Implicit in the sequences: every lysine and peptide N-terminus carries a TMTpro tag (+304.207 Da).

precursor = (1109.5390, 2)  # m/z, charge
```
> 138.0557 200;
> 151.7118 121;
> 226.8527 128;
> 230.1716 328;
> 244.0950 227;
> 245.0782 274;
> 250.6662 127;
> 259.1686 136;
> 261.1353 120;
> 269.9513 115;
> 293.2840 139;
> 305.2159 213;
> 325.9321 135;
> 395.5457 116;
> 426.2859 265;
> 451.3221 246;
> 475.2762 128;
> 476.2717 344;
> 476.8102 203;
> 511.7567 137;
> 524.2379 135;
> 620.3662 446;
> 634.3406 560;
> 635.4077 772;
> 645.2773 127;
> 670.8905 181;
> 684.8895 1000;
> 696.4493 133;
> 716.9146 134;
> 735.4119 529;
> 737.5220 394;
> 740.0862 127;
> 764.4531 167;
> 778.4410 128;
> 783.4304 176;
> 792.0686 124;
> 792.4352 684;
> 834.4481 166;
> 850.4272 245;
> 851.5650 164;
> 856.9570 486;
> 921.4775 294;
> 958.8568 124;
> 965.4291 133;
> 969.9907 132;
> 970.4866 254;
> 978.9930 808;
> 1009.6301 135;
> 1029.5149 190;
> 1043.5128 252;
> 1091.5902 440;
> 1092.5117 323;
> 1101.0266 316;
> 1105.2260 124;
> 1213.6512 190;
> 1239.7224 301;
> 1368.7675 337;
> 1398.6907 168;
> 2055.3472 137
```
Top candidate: KNTGTEETNEEDEN - 99%
Elemental formula: C77[13C]14H146N20[15N]4O39; Theoretical neutral mass: 2217.0530 Da; Precursor error: +4.7 ppm; Intensity explained: 46%; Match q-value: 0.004; Source protein: Guanylate cyclase soluble subunit beta-1 (Gucy1b1, O54865); Residues: 607-620; Neutral mass: 2217.063 Da; Order taken from the database: T3-G4, T5-E6
Fragment ions: 244.0950 [y(2)-H2O], 245.0782 [y(2)-NH3], 305.2159 [cleaved tag], 684.8895 [b(7)^2+], 735.4119 [b(8)^2+], 737.5220 [b(1)], 783.4304 [b(9)-H2O^2+], 792.4352 [b(9)^2+], 851.5650 [b(2)], 856.9570 [b(10)^2+], 921.4775 [b(11)^2+], 969.9907 [b(12)-H2O^2+], 970.4866 [b(12)-NH3^2+], 978.9930 [b(12)^2+], 1009.6301 [b(4)], 1043.5128 [b(13)^2+], 1101.0266 [precursor-NH3^2+], 1239.7224 [b(6)], 1368.7675 [b(7)]

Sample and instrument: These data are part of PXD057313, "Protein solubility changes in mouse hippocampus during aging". This one is from Mus musculus. Conditions of this sample: run type: fraction series; material: hippocampus; fraction: 27. The proteins were cleaved with trypsin. Instrument = Orbitrap Exploris 480; fragmentation = HCD.